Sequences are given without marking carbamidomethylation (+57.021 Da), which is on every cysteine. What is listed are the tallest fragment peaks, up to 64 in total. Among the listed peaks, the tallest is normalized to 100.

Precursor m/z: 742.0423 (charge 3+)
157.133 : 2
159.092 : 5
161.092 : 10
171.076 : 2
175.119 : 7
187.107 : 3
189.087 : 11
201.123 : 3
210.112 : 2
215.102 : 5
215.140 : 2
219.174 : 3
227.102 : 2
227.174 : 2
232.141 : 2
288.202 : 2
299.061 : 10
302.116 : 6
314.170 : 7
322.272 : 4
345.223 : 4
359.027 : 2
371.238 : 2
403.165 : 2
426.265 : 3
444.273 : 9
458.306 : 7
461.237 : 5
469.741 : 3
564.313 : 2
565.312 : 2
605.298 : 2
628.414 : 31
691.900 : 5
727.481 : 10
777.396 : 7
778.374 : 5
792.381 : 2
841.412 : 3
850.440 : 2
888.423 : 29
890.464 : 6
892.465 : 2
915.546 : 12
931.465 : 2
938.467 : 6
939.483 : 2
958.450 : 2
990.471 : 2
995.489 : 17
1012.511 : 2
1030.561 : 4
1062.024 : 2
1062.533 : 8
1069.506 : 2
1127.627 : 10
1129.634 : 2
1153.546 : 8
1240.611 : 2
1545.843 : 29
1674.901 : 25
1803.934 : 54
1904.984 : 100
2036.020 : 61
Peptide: TSMTEEYRVPDGMVGLIIGR
Certainty: 0.99
Mods: none; Elemental formula: C95H158N26O31S2; Calculated mass: 2223.1028 Da; Error: +1.0 ppm; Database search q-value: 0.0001; Protein's organism: Homo sapiens; Measured neutral mass: 2223.105 Da
Marked peaks:
161.092  a(2)
171.076  b(2)-H2O
175.119  y(1)
189.087  b(2)
227.174  internal-LI
232.141  y(2)
302.116  b(3)-H2O
345.223  y(3)
403.165  b(4)-H2O
458.306  y(4)
564.313  y(11) 2+
628.414  y(6)
691.900  y(13) 2+
727.481  y(7)
915.546  y(9)
1030.561  y(10)
1062.024  y(19) 2+
1127.627  y(11)
1545.843  y(14)
1674.901  y(15)
1803.934  y(16)
1904.984  y(17)
2036.020  y(18)

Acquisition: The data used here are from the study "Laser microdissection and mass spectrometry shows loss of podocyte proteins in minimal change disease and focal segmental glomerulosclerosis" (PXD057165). The sample was prepared from Homo sapiens. The digesting enzyme was trypsin. Data were collected on Q Exactive.